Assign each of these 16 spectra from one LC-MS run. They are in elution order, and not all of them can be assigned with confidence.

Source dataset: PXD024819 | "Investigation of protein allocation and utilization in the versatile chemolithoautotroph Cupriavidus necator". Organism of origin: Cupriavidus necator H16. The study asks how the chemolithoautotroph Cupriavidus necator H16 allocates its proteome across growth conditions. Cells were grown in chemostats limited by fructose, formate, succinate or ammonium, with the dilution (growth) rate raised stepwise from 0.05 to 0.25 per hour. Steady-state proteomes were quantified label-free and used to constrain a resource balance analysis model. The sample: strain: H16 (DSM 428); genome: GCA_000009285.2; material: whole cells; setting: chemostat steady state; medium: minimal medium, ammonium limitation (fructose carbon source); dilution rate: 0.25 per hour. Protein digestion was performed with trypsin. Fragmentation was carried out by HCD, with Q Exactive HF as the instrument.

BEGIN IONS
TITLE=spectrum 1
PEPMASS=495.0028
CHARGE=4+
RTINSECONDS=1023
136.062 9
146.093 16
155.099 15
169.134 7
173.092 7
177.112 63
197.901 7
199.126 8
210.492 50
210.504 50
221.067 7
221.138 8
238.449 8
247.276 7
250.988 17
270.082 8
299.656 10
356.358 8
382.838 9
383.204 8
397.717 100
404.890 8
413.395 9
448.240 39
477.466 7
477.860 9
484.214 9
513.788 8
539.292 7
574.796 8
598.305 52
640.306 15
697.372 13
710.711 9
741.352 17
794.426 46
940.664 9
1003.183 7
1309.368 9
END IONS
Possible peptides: no confident match

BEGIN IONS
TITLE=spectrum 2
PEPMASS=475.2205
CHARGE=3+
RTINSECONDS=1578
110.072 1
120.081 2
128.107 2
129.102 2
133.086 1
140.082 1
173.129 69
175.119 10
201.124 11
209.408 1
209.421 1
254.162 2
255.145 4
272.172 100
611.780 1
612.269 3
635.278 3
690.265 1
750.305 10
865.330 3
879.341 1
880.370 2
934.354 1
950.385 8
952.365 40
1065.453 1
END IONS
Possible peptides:
* SLSDDRSEFDPR [0.60]
Explained peaks: 120.081 immonium F; 173.129 a2; 175.119 y1; 201.124 b2; 254.162 y2-H2O; 255.145 y2-NH3; 272.172 y2; 612.269 y10^2

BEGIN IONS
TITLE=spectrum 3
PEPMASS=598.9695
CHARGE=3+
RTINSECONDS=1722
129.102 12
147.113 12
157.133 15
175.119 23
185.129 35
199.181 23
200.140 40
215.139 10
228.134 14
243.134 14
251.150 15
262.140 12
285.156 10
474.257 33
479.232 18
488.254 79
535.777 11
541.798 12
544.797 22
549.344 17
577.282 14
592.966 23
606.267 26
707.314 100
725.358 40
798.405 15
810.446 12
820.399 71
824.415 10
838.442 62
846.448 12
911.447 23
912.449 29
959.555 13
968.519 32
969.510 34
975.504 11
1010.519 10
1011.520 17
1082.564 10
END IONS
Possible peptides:
* GPGREVELHLTGNMER [0.90]
Elemental formula: C74H123N25O25S; Theoretical neutral mass: 1793.8843 Da; Backbone bonds with an ion: 6 of 15
Explained peaks: 175.119 y1; 215.139 internal LT; 243.134 internal EL; 251.150 internal LH; 479.232 y8^2; 488.254 b9^2; 535.777 y9^2; 544.797 b10^2; 592.966 precursor-H2O^3; 606.267 y5; 707.314 y6; 725.358 b7; 810.446 a8; 820.399 y7; 838.442 b8; 975.504 b9

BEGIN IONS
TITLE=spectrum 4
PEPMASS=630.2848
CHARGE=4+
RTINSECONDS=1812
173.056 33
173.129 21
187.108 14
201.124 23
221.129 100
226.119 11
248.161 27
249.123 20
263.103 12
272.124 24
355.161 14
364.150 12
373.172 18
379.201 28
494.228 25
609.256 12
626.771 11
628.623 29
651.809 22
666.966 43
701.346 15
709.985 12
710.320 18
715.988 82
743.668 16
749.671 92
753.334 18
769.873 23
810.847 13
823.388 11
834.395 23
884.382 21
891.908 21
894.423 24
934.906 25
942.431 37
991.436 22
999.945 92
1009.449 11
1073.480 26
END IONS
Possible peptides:
* GDVTFDTDEHVRHDATIDDMTK [0.99]
Elemental formula: C104H160N30O41S; Theoretical neutral mass: 2517.1078 Da; Backbone bonds with an ion: 17 of 21
Explained peaks: 173.056 b2; 173.129 internal VT-CO; 201.124 internal VT; 221.129 internal TF-CO; 248.161 y2; 249.123 internal TF; 263.103 internal FD; 272.124 b3; 355.161 b4-H2O; 364.150 internal TFD; 373.172 b4; 379.201 y3; 494.228 y4; 609.256 y5; 628.623 y16^3; 651.809 y11^2; 666.966 y17^3; 701.346 y12^2; 715.988 y18^3; 749.671 y19^3; 769.873 y13^2; 823.388 y7; 834.395 y14^2; 891.908 y15^2; 894.423 y8; 942.431 y16^2; 991.436 y9-H2O; 999.945 y17^2; 1009.449 y9; 1073.480 y18^2

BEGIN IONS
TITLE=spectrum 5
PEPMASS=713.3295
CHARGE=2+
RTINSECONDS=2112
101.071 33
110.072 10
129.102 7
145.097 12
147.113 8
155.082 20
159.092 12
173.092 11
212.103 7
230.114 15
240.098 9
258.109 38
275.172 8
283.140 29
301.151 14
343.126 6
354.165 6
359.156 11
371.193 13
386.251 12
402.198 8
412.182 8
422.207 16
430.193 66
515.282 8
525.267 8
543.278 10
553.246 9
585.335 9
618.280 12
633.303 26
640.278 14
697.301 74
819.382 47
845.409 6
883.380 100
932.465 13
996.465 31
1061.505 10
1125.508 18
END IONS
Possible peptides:
* ATQEIWGSMM[+15.9949]QK [0.95]
Elemental formula: C60H96N16O20S2; Theoretical neutral mass: 1424.6428 Da; Backbone bonds with an ion: 10 of 11
Explained peaks: 101.071 immonium Q; 129.102 y1-H2O; 145.097 a2; 147.113 y1; 155.082 b2-H2O; 159.092 immonium W; 173.092 b2; 212.103 internal TQ-H2O; 230.114 internal TQ; 240.098 internal QE-H2O; 258.109 internal QE; 275.172 y2; 283.140 b3-H2O; 301.151 b3; 359.156 internal TQE; 371.193 internal QEI; 402.198 a4; 412.182 b4-H2O; 422.207 y3; 430.193 b4; 515.282 a5; 525.267 b5-H2O; 543.278 b5; 553.246 y4; 618.280 y10-H2O^2; 633.303 y6-CH4SO; 640.278 y5; 697.301 y6; 819.382 y7-CH4SO; 883.380 y7; 932.465 y8-CH4SO; 996.465 y8; 1061.505 y9-CH4SO; 1125.508 y9

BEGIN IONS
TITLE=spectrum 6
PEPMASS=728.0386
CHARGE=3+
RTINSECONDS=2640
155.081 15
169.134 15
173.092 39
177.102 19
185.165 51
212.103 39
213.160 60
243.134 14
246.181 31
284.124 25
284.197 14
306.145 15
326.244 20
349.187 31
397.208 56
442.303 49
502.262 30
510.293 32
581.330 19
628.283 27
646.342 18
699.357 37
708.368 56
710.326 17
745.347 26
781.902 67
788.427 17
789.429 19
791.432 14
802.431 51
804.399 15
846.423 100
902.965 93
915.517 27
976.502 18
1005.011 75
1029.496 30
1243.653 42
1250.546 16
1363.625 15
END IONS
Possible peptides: none found

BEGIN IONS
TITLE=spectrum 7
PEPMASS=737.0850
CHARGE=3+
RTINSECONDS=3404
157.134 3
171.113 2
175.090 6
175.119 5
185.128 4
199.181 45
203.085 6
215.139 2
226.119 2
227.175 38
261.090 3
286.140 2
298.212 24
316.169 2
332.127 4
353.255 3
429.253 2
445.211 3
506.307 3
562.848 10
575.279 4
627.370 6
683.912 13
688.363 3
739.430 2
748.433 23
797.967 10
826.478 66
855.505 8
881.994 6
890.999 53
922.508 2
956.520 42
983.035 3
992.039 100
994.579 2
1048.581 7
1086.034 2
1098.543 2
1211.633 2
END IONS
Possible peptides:
* LLAMEGVELEIRPGALSAIAR [0.99]
Elemental formula: C97H169N27O29S; Theoretical neutral mass: 2208.2300 Da; Backbone bonds with an ion: 13 of 20
Explained peaks: 157.134 internal LA-CO; 175.090 internal AM-CO; 175.119 y1; 185.128 internal LA; 199.181 a2; 203.085 internal AM; 226.119 internal PGA; 227.175 b2; 261.090 internal ME; 286.140 internal EGV; 298.212 b3; 316.169 internal LAM; 332.127 internal AME; 429.253 b4; 445.211 internal LAME; 506.307 y10^2; 562.848 y11^2; 627.370 y12^2; 683.912 y13^2; 739.430 y14-H2O^2; 748.433 y14^2; 797.967 y15^2; 826.478 y16^2; 855.505 y9; 881.994 y17-H2O^2; 890.999 y17^2; 956.520 b9; 983.035 y19-H2O^2; 992.039 y19^2; 994.579 y10-NH3; 1048.581 y20^2

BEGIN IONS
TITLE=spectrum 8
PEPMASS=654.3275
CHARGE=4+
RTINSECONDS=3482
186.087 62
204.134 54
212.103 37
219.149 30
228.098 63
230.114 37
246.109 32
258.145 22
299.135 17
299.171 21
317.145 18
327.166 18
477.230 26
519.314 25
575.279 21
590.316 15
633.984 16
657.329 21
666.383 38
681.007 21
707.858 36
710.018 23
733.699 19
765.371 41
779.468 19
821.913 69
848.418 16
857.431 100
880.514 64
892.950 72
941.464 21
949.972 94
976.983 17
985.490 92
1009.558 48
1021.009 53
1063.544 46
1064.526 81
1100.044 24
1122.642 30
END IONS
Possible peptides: unknown

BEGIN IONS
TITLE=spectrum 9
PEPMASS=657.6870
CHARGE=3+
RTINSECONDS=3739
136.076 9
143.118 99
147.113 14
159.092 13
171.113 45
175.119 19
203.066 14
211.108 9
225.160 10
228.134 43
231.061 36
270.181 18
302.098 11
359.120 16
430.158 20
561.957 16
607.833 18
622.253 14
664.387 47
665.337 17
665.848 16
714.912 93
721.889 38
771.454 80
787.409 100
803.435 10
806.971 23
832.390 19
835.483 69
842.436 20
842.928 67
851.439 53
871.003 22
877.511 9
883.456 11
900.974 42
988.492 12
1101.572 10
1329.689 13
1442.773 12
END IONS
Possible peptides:
* DDAGAITGIVAVIRDETVR [0.90]
Elemental formula: C83H143N25O30; Theoretical neutral mass: 1970.0433 Da; Backbone bonds with an ion: 7 of 18
Explained peaks: 175.119 y1; 203.066 a2; 231.061 b2; 270.181 internal GIV; 302.098 b3; 359.120 b4; 430.158 b5; 664.387 y12^2; 714.912 y13^2; 771.454 y14^2; 806.971 y15^2; 835.483 y16^2; 871.003 y17^2

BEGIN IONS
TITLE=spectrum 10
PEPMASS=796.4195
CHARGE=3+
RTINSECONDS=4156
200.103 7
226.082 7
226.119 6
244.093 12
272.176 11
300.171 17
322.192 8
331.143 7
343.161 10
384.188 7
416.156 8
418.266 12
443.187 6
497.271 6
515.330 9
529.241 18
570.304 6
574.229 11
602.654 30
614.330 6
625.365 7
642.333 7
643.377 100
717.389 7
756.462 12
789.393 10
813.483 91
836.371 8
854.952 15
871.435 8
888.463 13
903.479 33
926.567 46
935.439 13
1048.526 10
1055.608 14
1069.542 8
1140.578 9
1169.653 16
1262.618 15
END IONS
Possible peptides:
* LWNDIFVMAQNEIGLPQGTIK [0.99]
Elemental formula: C109H171N27O31S; Theoretical neutral mass: 2386.2355 Da; Backbone bonds with an ion: 11 of 20
Explained peaks: 200.103 internal AQ; 226.082 internal NE-H2O; 226.119 internal PQ; 244.093 internal NE; 272.176 a2; 300.171 b2; 322.192 y6^2; 331.143 internal MAQ; 343.161 internal NDI; 384.188 internal PQGT; 416.156 internal WND; 418.266 y4; 443.187 internal AQNE; 497.271 internal PQGTI; 529.241 b4; 625.365 y6-H2O; 643.377 y6; 756.462 y7; 789.393 b6; 813.483 y8; 871.435 b7-NH3; 888.463 b7; 926.567 y9; 1055.608 y10; 1169.653 y11

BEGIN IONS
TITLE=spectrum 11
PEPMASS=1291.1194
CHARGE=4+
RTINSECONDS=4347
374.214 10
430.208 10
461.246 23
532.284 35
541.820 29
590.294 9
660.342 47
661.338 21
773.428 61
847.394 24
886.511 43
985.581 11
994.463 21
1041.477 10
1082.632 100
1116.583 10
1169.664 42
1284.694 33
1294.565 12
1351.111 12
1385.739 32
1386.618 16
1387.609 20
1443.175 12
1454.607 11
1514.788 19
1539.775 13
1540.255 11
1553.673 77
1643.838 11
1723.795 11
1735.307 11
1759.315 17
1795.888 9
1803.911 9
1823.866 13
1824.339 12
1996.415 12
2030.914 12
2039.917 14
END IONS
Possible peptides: unidentified

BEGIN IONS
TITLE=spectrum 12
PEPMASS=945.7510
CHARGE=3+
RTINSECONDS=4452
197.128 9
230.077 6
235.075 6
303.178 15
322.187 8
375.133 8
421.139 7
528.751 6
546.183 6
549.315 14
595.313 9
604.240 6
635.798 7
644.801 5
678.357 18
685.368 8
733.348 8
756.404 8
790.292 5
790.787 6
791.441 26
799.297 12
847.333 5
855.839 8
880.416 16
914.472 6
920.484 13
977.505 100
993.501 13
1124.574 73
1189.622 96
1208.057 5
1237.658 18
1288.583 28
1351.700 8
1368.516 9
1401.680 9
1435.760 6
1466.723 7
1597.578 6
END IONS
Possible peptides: unknown

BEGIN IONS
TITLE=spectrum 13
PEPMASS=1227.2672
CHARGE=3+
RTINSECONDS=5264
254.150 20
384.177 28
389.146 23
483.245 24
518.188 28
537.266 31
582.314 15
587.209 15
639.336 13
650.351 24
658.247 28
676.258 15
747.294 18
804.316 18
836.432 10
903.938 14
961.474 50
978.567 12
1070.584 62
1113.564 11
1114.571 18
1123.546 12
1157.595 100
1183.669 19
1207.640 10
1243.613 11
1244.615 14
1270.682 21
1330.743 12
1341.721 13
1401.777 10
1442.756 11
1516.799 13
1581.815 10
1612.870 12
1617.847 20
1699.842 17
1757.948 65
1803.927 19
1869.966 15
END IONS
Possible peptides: unknown

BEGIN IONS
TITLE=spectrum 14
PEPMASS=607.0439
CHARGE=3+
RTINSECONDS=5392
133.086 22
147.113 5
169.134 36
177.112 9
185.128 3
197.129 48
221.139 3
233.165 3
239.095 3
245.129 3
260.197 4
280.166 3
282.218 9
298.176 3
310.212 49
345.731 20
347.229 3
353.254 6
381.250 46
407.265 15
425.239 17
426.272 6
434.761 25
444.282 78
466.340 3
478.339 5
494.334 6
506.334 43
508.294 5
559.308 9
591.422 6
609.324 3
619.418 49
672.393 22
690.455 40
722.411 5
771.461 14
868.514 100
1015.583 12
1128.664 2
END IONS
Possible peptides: no confident match

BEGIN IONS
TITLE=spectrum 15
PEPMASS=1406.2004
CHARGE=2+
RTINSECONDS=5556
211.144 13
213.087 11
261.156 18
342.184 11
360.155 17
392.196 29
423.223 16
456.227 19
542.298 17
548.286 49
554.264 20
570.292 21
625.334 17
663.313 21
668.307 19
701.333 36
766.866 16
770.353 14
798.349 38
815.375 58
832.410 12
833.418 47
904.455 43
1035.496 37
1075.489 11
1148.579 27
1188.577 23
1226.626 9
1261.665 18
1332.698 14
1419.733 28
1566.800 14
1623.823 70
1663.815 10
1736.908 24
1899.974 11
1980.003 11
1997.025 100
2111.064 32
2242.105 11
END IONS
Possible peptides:
* FPDPLMNPYLGFSALLMAGLDGVMNK [0.99]
Elemental formula: C129H199N29O35S3; Theoretical neutral mass: 2810.3846 Da; Backbone bonds with an ion: 19 of 25
Explained peaks: 211.144 internal PL; 213.087 internal PD; 261.156 y2; 342.184 internal PLM; 360.155 b3; 392.196 y3; 423.223 internal PDPL; 456.227 internal PLMN; 542.298 a5; 548.286 y5; 554.264 internal PDPLM; 570.292 b5; 663.313 y6; 668.307 internal PDPLMN; 701.333 b6; 798.349 b7-NH3; 815.375 b7; 833.418 y8; 904.455 y9; 1035.496 y10; 1075.489 b9; 1148.579 y11; 1188.577 b10; 1226.626 y23^2; 1261.665 y12; 1332.698 y13; 1419.733 y14; 1566.800 y15; 1623.823 y16; 1663.815 b15; 1736.908 y17; 1899.974 y18; 1980.003 y19-NH3; 1997.025 y19; 2111.064 y20; 2242.105 y21

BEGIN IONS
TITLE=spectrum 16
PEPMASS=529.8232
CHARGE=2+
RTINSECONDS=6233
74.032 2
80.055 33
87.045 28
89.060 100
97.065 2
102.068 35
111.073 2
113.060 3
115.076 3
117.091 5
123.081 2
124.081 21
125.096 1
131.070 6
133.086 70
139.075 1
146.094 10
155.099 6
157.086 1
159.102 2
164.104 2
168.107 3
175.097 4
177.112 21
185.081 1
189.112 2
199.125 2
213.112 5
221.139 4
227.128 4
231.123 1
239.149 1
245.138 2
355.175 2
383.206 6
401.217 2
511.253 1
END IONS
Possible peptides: none found